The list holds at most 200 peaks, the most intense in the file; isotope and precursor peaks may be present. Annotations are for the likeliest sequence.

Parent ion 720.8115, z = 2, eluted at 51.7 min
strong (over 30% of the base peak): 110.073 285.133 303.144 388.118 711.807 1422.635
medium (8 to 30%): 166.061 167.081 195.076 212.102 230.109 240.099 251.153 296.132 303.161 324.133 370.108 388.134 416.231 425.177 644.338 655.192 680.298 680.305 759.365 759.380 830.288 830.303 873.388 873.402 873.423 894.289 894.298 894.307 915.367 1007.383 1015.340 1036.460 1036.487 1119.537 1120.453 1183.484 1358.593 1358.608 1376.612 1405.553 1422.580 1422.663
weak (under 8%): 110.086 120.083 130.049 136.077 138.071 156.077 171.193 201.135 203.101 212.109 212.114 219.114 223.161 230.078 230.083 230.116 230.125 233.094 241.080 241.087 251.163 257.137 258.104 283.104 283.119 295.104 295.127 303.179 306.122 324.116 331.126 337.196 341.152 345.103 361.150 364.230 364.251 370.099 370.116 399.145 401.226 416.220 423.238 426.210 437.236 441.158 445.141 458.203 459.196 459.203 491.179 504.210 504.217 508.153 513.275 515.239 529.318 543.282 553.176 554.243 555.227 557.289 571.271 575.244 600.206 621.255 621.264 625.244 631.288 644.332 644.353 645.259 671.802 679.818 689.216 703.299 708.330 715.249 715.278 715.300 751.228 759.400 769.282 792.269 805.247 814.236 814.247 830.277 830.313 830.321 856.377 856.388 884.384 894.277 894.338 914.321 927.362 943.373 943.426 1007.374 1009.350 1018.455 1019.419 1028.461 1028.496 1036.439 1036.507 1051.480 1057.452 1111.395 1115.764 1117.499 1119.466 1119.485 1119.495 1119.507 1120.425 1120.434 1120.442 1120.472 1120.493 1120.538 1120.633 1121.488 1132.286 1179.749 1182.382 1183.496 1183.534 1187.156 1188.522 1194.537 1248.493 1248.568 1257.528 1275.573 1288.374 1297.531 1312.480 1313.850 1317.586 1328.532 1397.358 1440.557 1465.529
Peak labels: 303.144 (y2 +HF), 416.231 (y3 +I), 529.318 (y4 +L), 644.338 (y5 +D), 759.365 (y6 +D), 873.402 (y7 +N), 1036.460 (y8 +Y), 1183.496 (y9 +M[+15.9949]), 258.104 (b2 +QE), 285.133 (y2-H2O), 856.377 (y7-NH3), 1018.455 (y8-H2O), 1119.507 (y9-CH4SO), 240.099 (b2-H2O), 241.080 (b2-NH3), 388.118 (b3-NH3), 504.210 (b4-CH4SO), 894.289 (b7-H2O), 1007.374 (b8-H2O), 1120.453 (b9-H2O), 1257.528 (b10-H2O), 230.116 (a2), 711.807 (p-H2O^2+), 345.103 (internal NDD), 364.230 (internal LIH), 110.073 (imm H), 120.083 (imm F), 136.077 (imm Y)
Peptide candidates:
1) QEM[+15.9949]YNDDLIHF	0.99
Molecular formula: C63H89N15O22S; Theoretical neutral mass: 1439.6027 Da; Precursor mass error: +4.0 ppm; Bonds covered: 8 of 10; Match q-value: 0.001; Protein: Amyloid-beta A4 precursor protein-binding family A member 2 (APBA2, Q99767); Species: Homo sapiens; Measured neutral mass: 1439.608 Da

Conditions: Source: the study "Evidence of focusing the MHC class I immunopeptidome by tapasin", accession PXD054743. Sample species: Homo sapiens. Recorded for this sample: strain: LCL 721.220; material: B-lymphoblast cell line; genotype: HLA-B*44:05 with tapasin; extract: MHC class I immunoaffinity purified peptides, acid eluted; fraction: 6. Protease treatment was omitted before the peptides were measured. Which instrument? TripleTOF 5600.